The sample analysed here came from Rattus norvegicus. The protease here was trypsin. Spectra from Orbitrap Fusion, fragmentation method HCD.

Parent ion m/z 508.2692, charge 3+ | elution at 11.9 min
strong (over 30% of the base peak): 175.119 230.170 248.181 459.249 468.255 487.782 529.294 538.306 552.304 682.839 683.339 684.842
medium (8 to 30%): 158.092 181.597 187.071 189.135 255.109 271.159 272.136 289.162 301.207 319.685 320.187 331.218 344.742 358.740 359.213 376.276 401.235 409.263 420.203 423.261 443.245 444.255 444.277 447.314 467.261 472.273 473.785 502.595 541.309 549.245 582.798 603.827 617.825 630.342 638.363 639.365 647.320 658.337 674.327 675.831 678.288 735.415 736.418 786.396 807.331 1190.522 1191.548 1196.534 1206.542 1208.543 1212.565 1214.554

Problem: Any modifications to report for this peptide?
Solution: Yes, it carries a TMT 6/10/11-plex tag on the N-terminus and a TMT 6/10/11-plex tag on K2.

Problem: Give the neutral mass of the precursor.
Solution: Applying (m/z − 1.00728) × 3 yields 1521.786 Da.

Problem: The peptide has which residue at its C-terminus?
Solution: Arginine, i.e. R.

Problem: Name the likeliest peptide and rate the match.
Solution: {"(tmt)-EK(tmt)EEEMNR": 0.99}

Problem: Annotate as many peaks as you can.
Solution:
b5++ 552.304
tag ion 230.170
y1 175.119
b4++ 487.782
y4 549.245
y3 420.203
b3++ 423.261
precursor-NH3+++ 502.595
y7++ 582.798
b6++ 617.825
y1-NH3 158.092
b1 359.213
y5 678.288
y2-NH3 272.136
b2++ 358.740
a1 331.218
y2 289.162
y6 807.331

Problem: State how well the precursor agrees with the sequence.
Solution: The m/z should be 508.2694 in theory, so the error is -0.3 ppm.

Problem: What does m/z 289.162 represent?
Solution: Ion y2 is the peak at m/z 289.162: the last 2 residues (NR), charge 1+.

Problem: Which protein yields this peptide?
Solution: WD repeat-containing protein 70 (Wdr70, Q5EB92), residues 62 to 69.